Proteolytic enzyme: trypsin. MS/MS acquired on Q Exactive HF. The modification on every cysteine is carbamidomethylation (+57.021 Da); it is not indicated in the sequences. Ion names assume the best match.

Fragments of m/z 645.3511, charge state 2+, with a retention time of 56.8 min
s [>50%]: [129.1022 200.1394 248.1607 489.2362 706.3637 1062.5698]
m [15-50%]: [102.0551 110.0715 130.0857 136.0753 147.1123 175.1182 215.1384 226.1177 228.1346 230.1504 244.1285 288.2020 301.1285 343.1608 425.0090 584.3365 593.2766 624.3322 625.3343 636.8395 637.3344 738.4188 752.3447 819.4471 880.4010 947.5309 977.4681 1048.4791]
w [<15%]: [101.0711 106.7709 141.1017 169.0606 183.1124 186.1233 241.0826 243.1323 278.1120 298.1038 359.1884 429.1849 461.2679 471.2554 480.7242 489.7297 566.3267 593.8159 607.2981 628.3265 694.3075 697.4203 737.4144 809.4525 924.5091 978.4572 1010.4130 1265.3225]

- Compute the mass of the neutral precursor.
  Neutral mass: 1288.688 Da; formula: (m/z − 1.00728) × 2.

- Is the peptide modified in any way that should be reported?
  The answer is no.

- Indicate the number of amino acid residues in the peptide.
  A total of 11 residues.

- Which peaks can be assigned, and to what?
  200.1394 a2 | 129.1022 y1-H2O | 706.3637 y6 | 248.1607 y2 | 1062.5698 y9 | 228.1346 b2 | 819.4471 y7 | 147.1123 y1 | 593.2766 y5 | 947.5309 y8 | 102.0551 immonium E | 584.3365 b5 | 230.1504 y2-H2O | 130.0857 y1-NH3 | 636.8395 p-NH3(2+) | 244.1285 internal DK | 343.1608 b3 | 359.1884 y3-H2O | 697.4203 b6 | 471.2554 b4 | 566.3267 b5-H2O

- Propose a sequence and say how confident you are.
  NLDKIISEETK (0.99)

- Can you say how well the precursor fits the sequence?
  Calculation gives m/z 645.3510, hence an error of +0.2 ppm.